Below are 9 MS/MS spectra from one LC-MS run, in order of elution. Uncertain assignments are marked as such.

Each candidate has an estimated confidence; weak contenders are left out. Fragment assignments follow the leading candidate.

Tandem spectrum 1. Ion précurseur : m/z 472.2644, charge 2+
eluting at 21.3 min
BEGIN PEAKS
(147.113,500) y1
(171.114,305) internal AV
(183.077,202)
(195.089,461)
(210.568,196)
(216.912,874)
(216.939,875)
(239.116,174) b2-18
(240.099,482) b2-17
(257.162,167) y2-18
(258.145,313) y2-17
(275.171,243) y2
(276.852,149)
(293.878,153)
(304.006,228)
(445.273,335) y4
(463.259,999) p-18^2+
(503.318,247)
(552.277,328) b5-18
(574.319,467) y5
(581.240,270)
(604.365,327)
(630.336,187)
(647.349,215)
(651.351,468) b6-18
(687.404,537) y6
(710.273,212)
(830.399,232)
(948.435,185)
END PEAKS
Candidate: QQLEAVQK
Estimated probability: 95%
Close rivals: nothing close
Intensity explained: 51%
Precursor neutral mass: 942.514 Da

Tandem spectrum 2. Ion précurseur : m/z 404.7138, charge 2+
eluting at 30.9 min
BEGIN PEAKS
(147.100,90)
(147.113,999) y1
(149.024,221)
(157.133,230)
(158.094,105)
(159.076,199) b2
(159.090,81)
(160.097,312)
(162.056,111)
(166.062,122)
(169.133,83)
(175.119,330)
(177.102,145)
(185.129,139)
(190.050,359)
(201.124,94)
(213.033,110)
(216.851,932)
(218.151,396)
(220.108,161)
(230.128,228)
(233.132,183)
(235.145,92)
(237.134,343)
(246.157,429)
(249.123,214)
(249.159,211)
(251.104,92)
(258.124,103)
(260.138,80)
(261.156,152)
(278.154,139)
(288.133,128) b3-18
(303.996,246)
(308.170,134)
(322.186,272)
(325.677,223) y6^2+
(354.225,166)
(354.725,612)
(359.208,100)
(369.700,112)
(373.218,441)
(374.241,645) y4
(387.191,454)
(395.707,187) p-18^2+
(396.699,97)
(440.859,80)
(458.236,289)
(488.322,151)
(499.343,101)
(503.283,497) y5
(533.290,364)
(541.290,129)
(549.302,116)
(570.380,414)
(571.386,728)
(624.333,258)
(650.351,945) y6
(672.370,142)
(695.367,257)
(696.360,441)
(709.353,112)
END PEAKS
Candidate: GTFEGGLK
Estimated probability: 60%
Close rivals: nothing close
Precursor neutral mass: 807.413 Da

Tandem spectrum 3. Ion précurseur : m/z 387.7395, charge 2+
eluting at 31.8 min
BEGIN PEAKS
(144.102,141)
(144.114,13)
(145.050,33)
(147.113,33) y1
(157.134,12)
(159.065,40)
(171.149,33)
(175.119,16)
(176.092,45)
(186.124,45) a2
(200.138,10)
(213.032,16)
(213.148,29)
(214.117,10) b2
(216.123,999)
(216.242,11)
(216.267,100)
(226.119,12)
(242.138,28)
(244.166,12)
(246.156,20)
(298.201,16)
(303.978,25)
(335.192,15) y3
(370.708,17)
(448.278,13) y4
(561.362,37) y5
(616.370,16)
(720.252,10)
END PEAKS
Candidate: NVLLTSK
Estimated probability: 75%
Close rivals: nothing close
Precursor neutral mass: 773.464 Da

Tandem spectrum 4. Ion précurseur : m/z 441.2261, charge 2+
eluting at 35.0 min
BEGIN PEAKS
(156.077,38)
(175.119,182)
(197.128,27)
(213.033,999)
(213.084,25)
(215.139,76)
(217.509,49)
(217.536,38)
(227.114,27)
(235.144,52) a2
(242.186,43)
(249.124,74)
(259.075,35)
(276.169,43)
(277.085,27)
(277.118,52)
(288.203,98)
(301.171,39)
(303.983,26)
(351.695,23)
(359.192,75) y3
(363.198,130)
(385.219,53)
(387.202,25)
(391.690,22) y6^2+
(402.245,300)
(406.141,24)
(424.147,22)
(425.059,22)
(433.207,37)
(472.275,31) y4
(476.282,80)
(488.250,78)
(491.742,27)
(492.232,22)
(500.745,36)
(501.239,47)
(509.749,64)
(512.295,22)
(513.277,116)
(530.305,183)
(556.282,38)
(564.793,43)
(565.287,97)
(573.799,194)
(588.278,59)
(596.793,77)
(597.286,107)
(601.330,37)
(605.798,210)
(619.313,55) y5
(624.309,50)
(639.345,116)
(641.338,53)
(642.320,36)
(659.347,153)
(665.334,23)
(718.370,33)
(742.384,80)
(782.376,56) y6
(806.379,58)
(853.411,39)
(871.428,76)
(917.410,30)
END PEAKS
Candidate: VYM[+15.9949]LPDK
Estimated probability: 75%
Close rivals: nothing close
Precursor neutral mass: 880.438 Da
Probably mixed in: IKFEM[+15.9949]EQNLR, 3+, precursor 441.90. Ions: y1 175.119, b2 242.186, y2 288.203, y3 402.245, y4 530.305, y5 659.347, b5 665.334, y6 806.379

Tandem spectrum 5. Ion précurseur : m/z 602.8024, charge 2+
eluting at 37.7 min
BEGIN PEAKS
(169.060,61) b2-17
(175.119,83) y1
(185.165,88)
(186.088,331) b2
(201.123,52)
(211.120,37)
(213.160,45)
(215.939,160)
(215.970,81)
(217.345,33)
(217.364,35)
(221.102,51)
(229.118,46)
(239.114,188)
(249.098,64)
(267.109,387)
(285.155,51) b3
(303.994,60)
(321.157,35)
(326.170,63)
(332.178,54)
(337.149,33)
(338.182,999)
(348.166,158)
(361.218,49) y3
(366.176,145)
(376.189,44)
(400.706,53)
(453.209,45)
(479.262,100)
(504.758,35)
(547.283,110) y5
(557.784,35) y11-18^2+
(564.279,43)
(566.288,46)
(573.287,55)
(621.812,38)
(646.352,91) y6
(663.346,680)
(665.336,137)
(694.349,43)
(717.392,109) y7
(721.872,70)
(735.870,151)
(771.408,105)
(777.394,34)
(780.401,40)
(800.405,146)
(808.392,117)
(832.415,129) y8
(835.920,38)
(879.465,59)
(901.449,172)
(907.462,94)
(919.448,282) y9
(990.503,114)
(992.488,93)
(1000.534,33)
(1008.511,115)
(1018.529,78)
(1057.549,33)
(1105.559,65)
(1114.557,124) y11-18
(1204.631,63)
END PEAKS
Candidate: ANVSDAVADSVR picked at isotope +1
Estimated probability: 90%
Close rivals: nothing close
Intensity explained: 20%
Precursor neutral mass: 1203.590 Da (M+1 peak)
Probably mixed in: HEVISQGGVTHPIDYR, 3+, precursor 603.31. Ions: b2 267.109, y2 338.182, b3 366.176, y3 453.209, b4 479.262, y5 663.346, b6 694.349, y6 800.405, b8 808.392, y7 901.449, b9 907.462, b10 1008.511, y9 1057.549

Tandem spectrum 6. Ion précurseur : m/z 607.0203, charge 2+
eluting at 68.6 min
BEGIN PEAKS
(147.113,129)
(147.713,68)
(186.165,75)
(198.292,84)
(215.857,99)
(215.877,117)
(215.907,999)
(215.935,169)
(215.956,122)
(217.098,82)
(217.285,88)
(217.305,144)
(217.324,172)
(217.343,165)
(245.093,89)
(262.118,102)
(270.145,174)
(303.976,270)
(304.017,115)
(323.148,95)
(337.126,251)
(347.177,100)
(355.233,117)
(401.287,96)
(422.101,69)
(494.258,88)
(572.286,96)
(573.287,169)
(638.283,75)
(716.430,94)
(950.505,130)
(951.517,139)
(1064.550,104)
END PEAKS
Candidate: no reliable match
Precursor neutral mass: 1212.026 Da

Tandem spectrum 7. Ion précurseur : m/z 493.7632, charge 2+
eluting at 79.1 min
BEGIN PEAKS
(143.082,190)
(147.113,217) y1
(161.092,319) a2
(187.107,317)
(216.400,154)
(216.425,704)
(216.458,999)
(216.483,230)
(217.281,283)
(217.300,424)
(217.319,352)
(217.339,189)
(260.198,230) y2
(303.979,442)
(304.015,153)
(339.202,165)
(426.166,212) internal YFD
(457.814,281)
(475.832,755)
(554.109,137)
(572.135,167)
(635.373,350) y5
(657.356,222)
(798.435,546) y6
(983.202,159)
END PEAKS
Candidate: TSYFDILK
Estimated probability: 80%
Close rivals: nothing close
Precursor neutral mass: 985.512 Da

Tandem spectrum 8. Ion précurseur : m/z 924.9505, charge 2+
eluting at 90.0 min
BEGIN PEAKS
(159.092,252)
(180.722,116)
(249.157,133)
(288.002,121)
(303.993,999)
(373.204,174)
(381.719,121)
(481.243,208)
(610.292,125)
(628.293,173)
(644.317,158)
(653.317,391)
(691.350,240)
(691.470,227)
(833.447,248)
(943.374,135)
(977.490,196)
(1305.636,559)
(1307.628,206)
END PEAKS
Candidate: no reliable match
Precursor neutral mass: 1847.886 Da

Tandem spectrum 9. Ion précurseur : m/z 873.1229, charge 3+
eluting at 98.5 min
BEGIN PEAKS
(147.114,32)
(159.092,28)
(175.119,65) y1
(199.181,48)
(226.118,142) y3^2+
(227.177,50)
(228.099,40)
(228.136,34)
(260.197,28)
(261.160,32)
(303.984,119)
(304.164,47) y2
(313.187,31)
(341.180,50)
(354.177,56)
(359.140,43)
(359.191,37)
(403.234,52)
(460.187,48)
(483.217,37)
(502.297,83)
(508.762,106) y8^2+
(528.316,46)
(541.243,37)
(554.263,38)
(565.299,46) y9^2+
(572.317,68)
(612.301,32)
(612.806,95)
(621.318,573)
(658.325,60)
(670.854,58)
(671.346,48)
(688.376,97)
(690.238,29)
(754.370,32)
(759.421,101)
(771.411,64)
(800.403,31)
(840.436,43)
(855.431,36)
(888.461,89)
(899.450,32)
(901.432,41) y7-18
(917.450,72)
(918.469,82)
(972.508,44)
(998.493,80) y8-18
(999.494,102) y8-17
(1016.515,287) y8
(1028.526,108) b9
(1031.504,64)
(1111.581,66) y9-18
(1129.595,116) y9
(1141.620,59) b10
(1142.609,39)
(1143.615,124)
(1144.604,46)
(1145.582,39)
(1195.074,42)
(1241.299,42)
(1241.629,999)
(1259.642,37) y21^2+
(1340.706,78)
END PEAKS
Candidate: VIFPNQDDVLISFLPLAHM[+15.9949]FER
Estimated probability: 65%
Close rivals: nothing close
Precursor neutral mass: 2616.347 Da

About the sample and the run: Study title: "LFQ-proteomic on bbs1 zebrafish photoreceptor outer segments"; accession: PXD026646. The biological material was derived from Danio rerio. Study of the role of Bbs1/BBSome in zebrafish photoreceptor outer segment protein composition. Outer segments were mechanically isolated and sucrose-gradient enriched from adult (5 month) zygotic bbs1 mutants and wild-type sibling controls (4 pooled samples each) and analysed by label-free quantitative proteomics. The sample: material: photoreceptor outer segments (retina); genotype: bbs1 knockout; time: adult, 5 months; extract: sucrose gradient enriched outer segments. The digestion used trypsin. Mass spectrometer Q Exactive HF, fragmentation HCD.